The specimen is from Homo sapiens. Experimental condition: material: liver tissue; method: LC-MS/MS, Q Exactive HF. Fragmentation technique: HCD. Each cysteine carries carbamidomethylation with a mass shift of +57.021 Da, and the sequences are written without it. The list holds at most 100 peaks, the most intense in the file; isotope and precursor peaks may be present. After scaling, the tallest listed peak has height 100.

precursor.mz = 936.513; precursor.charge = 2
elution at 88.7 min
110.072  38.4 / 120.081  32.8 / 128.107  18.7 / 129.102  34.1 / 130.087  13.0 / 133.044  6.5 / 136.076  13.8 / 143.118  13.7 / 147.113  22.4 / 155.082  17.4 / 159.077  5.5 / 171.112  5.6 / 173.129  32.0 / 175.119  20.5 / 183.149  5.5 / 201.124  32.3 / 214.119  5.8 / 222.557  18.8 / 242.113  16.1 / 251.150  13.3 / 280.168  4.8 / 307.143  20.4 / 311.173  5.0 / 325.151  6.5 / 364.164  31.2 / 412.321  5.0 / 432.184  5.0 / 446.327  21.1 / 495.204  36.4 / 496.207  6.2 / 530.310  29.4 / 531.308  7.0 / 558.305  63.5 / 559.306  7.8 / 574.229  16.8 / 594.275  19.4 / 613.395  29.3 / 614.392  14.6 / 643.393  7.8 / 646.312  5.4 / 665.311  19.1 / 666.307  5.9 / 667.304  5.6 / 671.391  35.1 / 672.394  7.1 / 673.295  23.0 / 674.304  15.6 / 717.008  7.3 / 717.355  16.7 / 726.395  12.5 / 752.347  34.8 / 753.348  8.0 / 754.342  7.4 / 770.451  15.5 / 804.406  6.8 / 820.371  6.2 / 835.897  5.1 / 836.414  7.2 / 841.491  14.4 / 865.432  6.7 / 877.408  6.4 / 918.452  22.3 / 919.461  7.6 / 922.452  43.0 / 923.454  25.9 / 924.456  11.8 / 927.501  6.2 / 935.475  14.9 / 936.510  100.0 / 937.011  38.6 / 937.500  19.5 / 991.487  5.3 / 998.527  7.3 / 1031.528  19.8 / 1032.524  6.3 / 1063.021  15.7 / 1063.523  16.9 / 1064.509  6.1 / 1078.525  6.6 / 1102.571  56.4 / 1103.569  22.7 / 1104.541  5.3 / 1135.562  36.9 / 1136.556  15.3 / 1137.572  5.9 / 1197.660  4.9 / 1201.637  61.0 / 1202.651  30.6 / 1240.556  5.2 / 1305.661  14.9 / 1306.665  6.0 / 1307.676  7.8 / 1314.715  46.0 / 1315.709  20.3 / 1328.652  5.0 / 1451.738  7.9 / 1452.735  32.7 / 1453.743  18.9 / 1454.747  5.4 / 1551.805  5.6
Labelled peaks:
mz,ion
175.12,y1 +R
804.41,y8
918.45,y9 +N
1031.53,y10 +L
1102.57,y11 +A
1201.64,y12 +V
1314.72,y13 +L
726.40,y14++ +H
558.31,b5
671.39,b6 +L
770.45,b7 +V
841.49,b8 +A
280.17,a3
530.31,a5
643.39,a6
927.50,parent-H2O++
936.51,parent++
110.07,H immonium
559.31,b5 iso1
672.39,b6 iso1
919.46,y9 iso1
937.01,parent++ iso1
1032.52,y10 iso1
1103.57,y11 iso1
1202.65,y12 iso1
1315.71,y13 iso1
Interpretation: [Gln->pyro-Glu]-QPVLHLVALNSPLSGGMR
Est. probability: 0.99
Mods: cyclisation to pyroglutamate on the N-terminus
Matched intensity: 40%
Bonds covered: 8 of 17
Protein: Collagen alpha-1(XVIII) chain (COL18A1, P39060)
Residues: 1578-1595
Precursor neutral mass: 1871.011 Da